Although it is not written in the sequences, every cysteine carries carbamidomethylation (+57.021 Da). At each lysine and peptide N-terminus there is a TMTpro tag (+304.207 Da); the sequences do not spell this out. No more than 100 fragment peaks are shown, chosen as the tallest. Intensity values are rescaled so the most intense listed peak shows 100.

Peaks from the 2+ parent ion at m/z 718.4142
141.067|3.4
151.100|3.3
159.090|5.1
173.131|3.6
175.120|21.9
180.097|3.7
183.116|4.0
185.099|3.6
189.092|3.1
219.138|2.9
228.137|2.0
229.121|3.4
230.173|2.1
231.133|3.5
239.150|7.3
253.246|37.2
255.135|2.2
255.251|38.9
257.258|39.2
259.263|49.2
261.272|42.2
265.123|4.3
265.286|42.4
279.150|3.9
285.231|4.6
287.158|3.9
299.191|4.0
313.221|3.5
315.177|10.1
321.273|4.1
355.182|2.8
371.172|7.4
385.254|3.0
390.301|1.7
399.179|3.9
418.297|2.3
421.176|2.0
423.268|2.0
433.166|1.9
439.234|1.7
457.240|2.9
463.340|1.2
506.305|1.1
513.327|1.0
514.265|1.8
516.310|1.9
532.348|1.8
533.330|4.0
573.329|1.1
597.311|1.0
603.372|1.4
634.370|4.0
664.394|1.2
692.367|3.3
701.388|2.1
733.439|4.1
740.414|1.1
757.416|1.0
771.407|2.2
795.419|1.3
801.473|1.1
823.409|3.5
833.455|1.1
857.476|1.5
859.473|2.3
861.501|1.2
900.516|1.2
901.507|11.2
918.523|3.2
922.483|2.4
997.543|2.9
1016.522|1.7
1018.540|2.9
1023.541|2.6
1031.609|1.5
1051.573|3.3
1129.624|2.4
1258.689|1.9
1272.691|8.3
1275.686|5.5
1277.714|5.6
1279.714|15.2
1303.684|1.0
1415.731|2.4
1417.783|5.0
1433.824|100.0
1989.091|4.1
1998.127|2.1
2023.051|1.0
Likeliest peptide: LGQVSFDLPR [85%] or something unlisted [15%]
Modifications: only the fixed ones
Molecular formula: C59[13C]7H107N15[15N]2O18
Theoretical neutral mass: 1434.8156 Da
Precursor mass error: -1.2 ppm
Backbone bonds with an ion: 4 of 9
Observed mass: 1434.814 Da
What each peak is: {"175.120": "y1", "385.254": "y3", "833.455": "y7", "1018.540": "y9", "418.297": "b1", "603.372": "b3", "1051.573": "b7", "315.177": "y5-H2O++", "918.523": "b6-H2O", "390.301": "a1"}

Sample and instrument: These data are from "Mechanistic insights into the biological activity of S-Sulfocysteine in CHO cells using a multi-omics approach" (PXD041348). The sample was prepared from Cricetulus griseus. Recorded for this sample: run type: fraction series; strain: CHO-K1 GS; material: cells; extract: tryptic peptides, high pH reversed-phase fraction; fraction: fraction 3. Protein digestion was performed with trypsin. Acquisition instrument: timsTOF Pro.